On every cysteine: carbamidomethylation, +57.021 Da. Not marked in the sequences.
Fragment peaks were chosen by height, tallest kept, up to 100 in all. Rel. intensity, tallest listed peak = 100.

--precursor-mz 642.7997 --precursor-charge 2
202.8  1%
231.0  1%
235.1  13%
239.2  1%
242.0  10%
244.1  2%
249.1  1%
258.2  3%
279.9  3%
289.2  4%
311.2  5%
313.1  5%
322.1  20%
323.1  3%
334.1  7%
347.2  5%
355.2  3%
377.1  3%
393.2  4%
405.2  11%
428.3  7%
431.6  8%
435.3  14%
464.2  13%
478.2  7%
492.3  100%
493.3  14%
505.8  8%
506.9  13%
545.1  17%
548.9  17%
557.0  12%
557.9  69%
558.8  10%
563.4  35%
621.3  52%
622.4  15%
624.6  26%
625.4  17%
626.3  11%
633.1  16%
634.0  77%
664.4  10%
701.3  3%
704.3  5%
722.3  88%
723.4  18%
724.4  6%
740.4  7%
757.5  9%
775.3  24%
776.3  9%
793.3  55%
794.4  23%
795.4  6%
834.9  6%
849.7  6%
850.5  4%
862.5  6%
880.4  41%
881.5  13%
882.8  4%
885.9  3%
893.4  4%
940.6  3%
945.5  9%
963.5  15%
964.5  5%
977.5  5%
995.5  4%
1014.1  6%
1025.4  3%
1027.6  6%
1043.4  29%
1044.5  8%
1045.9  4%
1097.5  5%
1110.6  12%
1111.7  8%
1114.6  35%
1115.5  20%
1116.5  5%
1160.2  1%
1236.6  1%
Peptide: AVAM(+31.99)SATEGLM(+15.99)R
Match confidence: probable
Lower-ranked matches: nothing close
PTMs: dioxidation on M4 and oxidation on M11
Molecular formula: C50H89N15O20S2
Calculated monoisotopic mass: 1283.5850 Da
Error: -0.1 ppm
Explained intensity: 71%
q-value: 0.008
From protein: ATP synthase subunit beta, chloroplastic (atpB, A0A0N9PVA6)
Order not shown by the fragments: A1-V2, S5-A6
Peak identities: 322.1 [y2+] | 435.3 [y3+] | 492.3 [y4+] | 621.3 [y5+] | 722.3 [y6+] | 880.4 [y8+] | 1043.4 [y9+] | 1114.6 [y10+] | 557.9 [y10++] | 405.2 [b4+] | 563.4 [b6+] | 664.4 [b7+] | 963.5 [b10+] | 1110.6 [b11+] | 704.3 [y6-H2O+] | 862.5 [y8-H2O+] | 1025.4 [y9-H2O+] | 1097.5 [y10-NH3+] | 548.9 [y10-H2O++] | 945.5 [b10-H2O+] | 377.1 [a4+] | 464.2 [a5+] | 775.3 [b8-H2O+ or y7-H2O+] | 793.3 [y7+ or b8+] | 634.0 [p-H2O++] | 493.3 [y4+ 13C] | 622.4 [y5+ 13C] | 723.4 [y6+ 13C] | 881.5 [y8+ 13C] | 964.5 [b10+ 13C] | 1044.5 [y9+ 13C] | 1111.7 [b11+ 13C] | 1115.5 [y10+ 13C]

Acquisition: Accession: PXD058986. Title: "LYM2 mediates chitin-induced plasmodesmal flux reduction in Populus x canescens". Sample source (organism): Populus tremula x Populus alba. Recorded for this sample: strain: INRA 717-1B4; material: leaf; extract: chitin bead affinity pull-down, SDS-PAGE gel slice in-gel tryptic digest. Protein digestion was performed with trypsin. The instrument used was LTQ Orbitrap Velos. MS2 resolution: low (0.5 m/z tolerance).